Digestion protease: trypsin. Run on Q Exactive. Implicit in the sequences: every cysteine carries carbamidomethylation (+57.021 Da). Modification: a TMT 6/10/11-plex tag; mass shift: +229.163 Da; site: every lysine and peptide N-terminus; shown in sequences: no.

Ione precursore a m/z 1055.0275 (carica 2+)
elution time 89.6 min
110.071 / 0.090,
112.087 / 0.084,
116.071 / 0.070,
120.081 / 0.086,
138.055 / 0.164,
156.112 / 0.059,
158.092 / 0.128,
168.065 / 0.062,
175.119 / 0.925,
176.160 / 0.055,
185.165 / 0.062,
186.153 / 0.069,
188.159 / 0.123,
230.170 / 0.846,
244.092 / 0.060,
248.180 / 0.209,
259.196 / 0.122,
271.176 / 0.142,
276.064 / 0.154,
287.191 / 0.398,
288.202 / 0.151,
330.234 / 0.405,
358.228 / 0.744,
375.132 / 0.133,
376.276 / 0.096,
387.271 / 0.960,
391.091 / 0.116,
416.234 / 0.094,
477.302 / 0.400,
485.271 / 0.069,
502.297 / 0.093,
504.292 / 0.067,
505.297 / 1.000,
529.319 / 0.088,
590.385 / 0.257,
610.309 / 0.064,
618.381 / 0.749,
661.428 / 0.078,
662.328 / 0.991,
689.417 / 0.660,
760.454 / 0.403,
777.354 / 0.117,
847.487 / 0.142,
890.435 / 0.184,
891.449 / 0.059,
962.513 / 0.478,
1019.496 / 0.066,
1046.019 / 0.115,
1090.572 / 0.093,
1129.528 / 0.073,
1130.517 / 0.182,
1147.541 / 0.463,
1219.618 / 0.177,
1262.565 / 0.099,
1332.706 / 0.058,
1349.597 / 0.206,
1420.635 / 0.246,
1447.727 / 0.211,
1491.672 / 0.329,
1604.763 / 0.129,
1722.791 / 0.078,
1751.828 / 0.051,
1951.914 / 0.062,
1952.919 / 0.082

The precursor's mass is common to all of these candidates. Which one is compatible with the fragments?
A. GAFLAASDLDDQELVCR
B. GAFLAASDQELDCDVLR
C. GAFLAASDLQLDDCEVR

It's B: GAFLAASDQELDCDVLR. Matches (b and y ions) = 16 for A, 27 for B and 16 for C.

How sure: confident
Fragment annotation: imm(R-NH3) (112.09), imm(F) (120.08), y1-NH3 (158.09), y1 (175.12), cleaved tag (230.17), DQ internal (244.09), a1 (259.20), y2-NH3 (271.18), DC internal (276.06), b1 (287.19), y2 (288.20), a2 (330.23), b2 (358.23), CDV internal (375.13), y3 (387.27), DCD internal (391.09), a3 (477.30), y4-NH3 (485.27), y4 (502.30), b3 (505.30), a4 (590.39), b4 (618.38), y5 (662.33), b5 (689.42), b6 (760.45), y6 (777.35), b7 (847.49), y7 (890.44), b8 (962.51), prec-H2O++ (1046.02), b9 (1090.57), y9-H2O (1129.53), y9-NH3 (1130.52), y9 (1147.54), b10 (1219.62), y10 (1262.57), b11 (1332.71), y11 (1349.60), y12 (1420.64), b12 (1447.73), y13 (1491.67), y14 (1604.76), b14 (1722.79), y15 (1751.83)